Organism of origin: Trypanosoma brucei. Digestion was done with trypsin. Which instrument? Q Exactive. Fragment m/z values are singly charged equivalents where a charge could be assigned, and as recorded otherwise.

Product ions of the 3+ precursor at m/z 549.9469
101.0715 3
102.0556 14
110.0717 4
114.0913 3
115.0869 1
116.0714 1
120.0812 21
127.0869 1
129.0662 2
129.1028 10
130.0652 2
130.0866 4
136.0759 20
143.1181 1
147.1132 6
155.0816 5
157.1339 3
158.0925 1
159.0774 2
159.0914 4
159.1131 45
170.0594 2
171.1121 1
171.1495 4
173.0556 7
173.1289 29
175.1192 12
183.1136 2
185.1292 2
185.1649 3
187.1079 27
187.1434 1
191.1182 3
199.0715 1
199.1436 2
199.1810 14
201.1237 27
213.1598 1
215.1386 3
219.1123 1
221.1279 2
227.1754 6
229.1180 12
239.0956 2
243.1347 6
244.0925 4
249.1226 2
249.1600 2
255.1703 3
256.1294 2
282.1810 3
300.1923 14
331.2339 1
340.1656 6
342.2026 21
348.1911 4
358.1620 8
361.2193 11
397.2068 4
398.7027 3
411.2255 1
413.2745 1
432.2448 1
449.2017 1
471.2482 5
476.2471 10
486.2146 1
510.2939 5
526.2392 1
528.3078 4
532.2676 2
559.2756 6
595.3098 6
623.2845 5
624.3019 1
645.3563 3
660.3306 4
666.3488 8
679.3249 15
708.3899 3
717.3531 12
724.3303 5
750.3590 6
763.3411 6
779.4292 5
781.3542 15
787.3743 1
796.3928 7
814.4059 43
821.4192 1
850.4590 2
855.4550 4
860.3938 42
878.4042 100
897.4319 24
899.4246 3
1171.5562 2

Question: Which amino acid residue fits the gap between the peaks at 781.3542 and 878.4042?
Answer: Here the gap is 97.0500, a match for proline (P) with its residue mass of 97.0528.

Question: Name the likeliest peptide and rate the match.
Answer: SVLIDLEPGTM[Oxidation]DSVR
Est. probability: 99%

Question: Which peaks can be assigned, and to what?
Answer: 175.1192 is y1 +R; 361.2193 is y3 +SV; 476.2471 is y4 +D; 623.2845 is y5 +M[Oxidation]; 724.3303 is y6 +T; 781.3542 is y7 +G; 878.4042 is y8 +P; 187.1079 is b2 +SV; 300.1923 is b3 +L; 413.2745 is b4 +I; 528.3078 is b5 +D; 158.0925 is y1-NH3; 660.3306 is y6-CH4SO; 717.3531 is y7-CH4SO; 763.3411 is y7-H2O; 814.4059 is y8-CH4SO; 860.3938 is y8-H2O; 1171.5562 is y11-CH4SO; 282.1810 is b3-H2O; 510.2939 is b5-H2O; 159.1131 is a2; 256.1294 is internal PGT; 342.2026 is internal LID; 358.1620 is internal DLE; 397.2068 is internal LEPG; 471.2482 is internal IDLE; 102.0556 is immonium E